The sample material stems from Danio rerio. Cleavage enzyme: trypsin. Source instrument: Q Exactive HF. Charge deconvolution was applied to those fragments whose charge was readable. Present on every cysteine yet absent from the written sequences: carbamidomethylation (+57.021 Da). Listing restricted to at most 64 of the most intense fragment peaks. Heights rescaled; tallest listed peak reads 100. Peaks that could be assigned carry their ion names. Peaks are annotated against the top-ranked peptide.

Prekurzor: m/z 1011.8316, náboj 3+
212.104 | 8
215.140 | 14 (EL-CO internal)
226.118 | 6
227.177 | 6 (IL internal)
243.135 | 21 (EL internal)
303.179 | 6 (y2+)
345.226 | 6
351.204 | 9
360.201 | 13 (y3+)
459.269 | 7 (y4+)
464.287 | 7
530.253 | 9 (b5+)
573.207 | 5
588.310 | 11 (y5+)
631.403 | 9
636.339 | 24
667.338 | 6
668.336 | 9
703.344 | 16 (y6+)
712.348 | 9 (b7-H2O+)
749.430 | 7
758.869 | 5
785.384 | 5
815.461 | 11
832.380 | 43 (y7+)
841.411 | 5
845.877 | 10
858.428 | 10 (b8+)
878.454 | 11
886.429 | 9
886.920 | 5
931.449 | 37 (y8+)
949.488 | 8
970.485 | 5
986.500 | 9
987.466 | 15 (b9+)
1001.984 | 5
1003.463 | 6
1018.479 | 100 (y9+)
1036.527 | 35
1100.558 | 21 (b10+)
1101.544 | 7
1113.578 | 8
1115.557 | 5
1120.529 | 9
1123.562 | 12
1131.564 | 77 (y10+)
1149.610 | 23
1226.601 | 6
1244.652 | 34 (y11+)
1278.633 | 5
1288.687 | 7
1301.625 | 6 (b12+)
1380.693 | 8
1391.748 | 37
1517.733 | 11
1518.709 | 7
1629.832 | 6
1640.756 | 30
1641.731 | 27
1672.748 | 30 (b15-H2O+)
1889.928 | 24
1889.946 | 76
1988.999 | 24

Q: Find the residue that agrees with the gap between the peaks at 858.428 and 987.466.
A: Observed 129.038, residue mass 129.043, matched to glutamate (E).

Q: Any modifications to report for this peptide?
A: No, none to report.

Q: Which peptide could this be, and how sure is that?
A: {"LGTEESLQELSNCQTVILSVEDEVGQR": 0.98}

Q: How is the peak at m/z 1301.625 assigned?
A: m/z 1301.625 is b12+: the first 12 residues (LGTEESLQELSN), charge 1+.